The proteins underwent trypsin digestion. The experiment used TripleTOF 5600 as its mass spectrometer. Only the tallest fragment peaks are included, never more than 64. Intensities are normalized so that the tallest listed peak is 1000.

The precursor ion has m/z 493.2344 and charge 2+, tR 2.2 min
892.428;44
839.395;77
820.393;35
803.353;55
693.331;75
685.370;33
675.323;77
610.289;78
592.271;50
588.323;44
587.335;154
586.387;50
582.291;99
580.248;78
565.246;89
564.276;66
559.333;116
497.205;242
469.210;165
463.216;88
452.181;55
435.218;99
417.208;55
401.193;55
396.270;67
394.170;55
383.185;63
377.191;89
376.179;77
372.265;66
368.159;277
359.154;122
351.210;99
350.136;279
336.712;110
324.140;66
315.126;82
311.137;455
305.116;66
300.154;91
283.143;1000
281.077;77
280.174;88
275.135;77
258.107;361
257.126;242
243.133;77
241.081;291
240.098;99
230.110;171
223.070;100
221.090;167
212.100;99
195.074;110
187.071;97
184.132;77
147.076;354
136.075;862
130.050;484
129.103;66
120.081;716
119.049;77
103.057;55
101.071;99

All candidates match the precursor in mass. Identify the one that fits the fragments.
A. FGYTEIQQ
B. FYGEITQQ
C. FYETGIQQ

Answer B: FYGEITQQ. A count of matched b and y ions gives 5 for A, 9 for B and 5 for C.

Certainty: secure, 99%
Peak labels: y1 = 147.076, y2 = 275.135, y3 = 376.179, y6 = 675.323, b2 = 311.137, b3 = 368.159, b4 = 497.205, b5 = 610.289, b7 = 839.395, y1-NH3 = 130.050, y2-H2O = 257.126, y2-NH3 = 258.107, y3-NH3 = 359.154, y7-H2O = 820.393, b5-H2O = 592.271, b6-H2O = 693.331, a2 = 283.143, a4 = 469.210, a5 = 582.291, internal-GE = 187.071, internal-YG = 221.090, internal-EI = 243.133, internal-GEI = 300.154, internal-YGE = 350.136, internal-YGEI = 463.216, immonium Q = 101.071, immonium F = 120.081, immonium Y = 136.075